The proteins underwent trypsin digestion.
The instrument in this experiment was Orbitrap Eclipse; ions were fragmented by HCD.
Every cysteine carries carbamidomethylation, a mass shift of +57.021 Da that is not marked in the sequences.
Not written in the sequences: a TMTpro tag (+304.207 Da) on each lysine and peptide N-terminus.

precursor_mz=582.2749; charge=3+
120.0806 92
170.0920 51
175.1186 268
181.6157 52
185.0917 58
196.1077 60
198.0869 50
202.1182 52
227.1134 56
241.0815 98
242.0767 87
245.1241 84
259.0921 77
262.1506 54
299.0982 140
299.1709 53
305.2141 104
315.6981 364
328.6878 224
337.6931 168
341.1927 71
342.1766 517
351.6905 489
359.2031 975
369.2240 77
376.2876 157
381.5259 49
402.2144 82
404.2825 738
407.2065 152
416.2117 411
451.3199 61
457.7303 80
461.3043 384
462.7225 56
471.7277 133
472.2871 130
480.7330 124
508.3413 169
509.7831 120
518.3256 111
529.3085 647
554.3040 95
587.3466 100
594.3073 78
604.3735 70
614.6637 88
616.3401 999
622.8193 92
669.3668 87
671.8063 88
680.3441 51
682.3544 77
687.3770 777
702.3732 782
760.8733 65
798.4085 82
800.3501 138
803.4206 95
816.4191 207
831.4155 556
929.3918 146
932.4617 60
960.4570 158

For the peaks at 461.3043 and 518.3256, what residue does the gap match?
The spacing of 57.0213 matches glycine (G), whose residue mass is 57.0215.

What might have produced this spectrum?
VGGS[Phospho]DEEASGIPSR
Posterior probability: 99%

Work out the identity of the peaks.
y1: 175.1186
y2: 262.1506
y3: 359.2031
y4: 472.2871
y5: 529.3085
y6: 616.3401
y7: 687.3770
y8: 816.4191
b1: 404.2825
b2: 461.3043
b3: 518.3256
b5: 800.3501
b6: 929.3918
y2-17: 245.1241
y3-18: 341.1927
y3-17: 342.1766
y7-18: 669.3668
y8-18: 798.4085
b4-98: 587.3466
b5-98: 702.3732
b6-98: 831.4155
b7-98: 960.4570
a1: 376.2876
int PS: 185.0917
int EE-18: 241.0815
int EE: 259.0921
intact tag: 305.2141